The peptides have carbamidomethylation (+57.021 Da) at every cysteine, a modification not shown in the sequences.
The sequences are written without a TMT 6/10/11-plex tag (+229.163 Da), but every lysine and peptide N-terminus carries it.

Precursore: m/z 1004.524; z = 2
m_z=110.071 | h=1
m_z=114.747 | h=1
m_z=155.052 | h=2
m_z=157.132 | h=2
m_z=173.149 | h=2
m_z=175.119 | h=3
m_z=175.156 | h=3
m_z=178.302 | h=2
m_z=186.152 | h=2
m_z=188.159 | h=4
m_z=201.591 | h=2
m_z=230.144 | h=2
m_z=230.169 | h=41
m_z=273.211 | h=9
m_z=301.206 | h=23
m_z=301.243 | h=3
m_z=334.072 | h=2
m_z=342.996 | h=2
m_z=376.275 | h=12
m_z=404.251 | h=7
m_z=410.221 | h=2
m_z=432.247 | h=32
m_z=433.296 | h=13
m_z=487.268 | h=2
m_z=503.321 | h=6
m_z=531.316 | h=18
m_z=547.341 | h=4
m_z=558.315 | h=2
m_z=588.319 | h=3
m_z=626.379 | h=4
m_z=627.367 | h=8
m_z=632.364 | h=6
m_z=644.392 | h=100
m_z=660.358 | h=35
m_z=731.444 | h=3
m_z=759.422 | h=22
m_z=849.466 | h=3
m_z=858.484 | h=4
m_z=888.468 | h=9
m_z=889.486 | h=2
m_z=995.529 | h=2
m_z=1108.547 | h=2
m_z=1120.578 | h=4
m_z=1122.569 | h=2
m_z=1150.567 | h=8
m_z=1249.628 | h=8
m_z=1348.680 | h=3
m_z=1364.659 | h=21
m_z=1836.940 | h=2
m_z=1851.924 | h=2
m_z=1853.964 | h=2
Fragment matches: whole tag 230.169, a1 273.211, b1 301.206, y1 376.275, a2 404.251, b2 432.247, y2 433.296, a3 503.321, b3 531.316, y3 547.341, y4-H2O 626.379, y4-NH3 627.367, a4 632.364, y4 644.392, b4 660.358, b5 759.422, y6 858.484, b6 888.468, y8 1120.578, a8 1122.569, b8 1150.567, b9 1249.628, y10 1348.680, b10 1364.659
Ranking:
  AMVEVEDFVDPNGK - 99%
Intensity explained: 87%
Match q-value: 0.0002
From protein: Golgi-specific brefeldin A-resistance guanine nucleotide exchange factor 1 (Gbf1, Q6DFZ1)
Measured neutral mass: 2007.033 Da

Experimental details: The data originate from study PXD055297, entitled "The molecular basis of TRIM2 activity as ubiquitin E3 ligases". The study covers Homo sapiens and Mus musculus. Sample conditions: method: TMT isobaric labelling, high pH reversed-phase fractionation, nanoLC-MS/MS DDA; fraction: fraction 10. The sample was digested using trypsin. Dissociation method: HCD.